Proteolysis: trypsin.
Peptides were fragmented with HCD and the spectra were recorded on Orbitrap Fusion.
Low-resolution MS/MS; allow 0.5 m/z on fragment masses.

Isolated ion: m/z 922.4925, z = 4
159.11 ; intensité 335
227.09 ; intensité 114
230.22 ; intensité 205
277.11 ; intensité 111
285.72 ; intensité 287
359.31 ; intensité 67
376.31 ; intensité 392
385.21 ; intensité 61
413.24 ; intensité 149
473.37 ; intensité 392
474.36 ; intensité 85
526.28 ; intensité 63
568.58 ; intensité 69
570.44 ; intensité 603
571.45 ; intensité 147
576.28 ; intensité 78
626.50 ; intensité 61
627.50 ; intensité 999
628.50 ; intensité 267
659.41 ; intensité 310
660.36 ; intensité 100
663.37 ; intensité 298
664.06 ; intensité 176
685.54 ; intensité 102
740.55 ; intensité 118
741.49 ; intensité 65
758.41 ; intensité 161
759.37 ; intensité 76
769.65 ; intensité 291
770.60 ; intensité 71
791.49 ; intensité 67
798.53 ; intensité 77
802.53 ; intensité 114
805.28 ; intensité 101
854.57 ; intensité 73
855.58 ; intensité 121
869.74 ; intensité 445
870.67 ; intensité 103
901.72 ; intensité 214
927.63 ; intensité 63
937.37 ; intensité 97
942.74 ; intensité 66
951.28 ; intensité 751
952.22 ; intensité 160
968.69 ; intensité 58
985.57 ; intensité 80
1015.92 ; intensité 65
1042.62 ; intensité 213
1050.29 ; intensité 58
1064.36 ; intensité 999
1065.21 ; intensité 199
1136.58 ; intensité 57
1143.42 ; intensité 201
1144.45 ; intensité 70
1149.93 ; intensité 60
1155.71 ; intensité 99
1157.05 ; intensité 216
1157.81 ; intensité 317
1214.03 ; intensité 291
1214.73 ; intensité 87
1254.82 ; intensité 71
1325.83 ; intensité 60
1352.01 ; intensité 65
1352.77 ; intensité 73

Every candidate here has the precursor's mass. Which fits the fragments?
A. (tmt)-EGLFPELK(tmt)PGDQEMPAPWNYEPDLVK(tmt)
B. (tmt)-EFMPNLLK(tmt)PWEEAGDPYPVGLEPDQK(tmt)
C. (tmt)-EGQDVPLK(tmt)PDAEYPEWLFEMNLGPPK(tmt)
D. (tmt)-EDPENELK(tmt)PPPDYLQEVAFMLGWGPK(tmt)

(tmt)-EGQDVPLK(tmt)PDAEYPEWLFEMNLGPPK(tmt) (C). b and y ion matches: 5 for A, 5 for B, 23 for C and 5 for D.

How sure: 0.99
Peak identities:
mz,ion
159.11,W immonium
285.72,y3++
376.31,y1
473.37,y2
474.36,y2 13C
526.28,b3-H2O
570.44,y3
571.45,y3 13C
627.50,y4
628.50,y4 13C
659.41,b4
660.36,b4 13C
663.37,b8++
740.55,y5
758.41,b5
759.37,b5 13C
769.65,b10++
805.28,b11++
854.57,y6
855.58,b6
869.74,b12++
951.28,b13++
985.57,y7
1064.36,b15++
1157.05,b16++
1214.03,b17++
1325.83,b8